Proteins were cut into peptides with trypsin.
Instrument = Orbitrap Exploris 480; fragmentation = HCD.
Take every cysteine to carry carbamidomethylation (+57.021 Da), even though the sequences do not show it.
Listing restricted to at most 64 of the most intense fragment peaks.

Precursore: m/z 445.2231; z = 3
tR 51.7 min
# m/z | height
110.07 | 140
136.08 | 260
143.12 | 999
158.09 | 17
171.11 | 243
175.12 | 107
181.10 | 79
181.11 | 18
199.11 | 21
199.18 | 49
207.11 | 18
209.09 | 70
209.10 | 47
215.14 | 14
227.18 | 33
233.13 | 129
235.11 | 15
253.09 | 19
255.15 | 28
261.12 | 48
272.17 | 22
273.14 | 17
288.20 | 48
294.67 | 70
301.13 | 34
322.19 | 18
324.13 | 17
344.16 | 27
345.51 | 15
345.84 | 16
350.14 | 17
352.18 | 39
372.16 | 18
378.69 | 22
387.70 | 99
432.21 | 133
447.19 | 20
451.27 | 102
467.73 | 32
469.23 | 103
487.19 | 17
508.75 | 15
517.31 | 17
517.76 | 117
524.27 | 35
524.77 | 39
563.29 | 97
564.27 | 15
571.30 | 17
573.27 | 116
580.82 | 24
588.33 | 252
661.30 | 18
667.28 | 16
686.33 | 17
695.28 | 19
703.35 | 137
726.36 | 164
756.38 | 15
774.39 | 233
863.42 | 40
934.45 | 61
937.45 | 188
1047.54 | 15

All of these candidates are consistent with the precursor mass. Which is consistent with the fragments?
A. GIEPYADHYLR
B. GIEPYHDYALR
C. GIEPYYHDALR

Chosen: A (GIEPYADHYLR).

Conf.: near certain, 99%
Matched peaks:
110.07 → immonium H
136.08 → immonium Y
143.12 → a2
158.09 → y1-NH3
171.11 → b2
175.12 → y1
207.11 → internal YA-CO
233.13 → internal PY-CO
235.11 → internal YA
253.09 → internal DH
261.12 → internal PY
273.14 → internal HY-CO
288.20 → y2
294.67 → y4 2+
301.13 → internal HY
324.13 → internal ADH
345.51 → y8 3+
345.84 → y8 3+ isotope
350.14 → internal YAD
352.18 → y5 2+
378.69 → y6-H2O 2+
387.70 → y6 2+
447.19 → internal PYAD
451.27 → y3
469.23 → y7 2+
487.19 → internal YADH
508.75 → y8-H2O 2+
517.76 → y8 2+
571.30 → y4-NH3
573.27 → y9-H2O 2+
588.33 → y4
686.33 → y5-NH3
703.35 → y5
756.38 → y6-H2O
774.39 → y6
937.45 → y7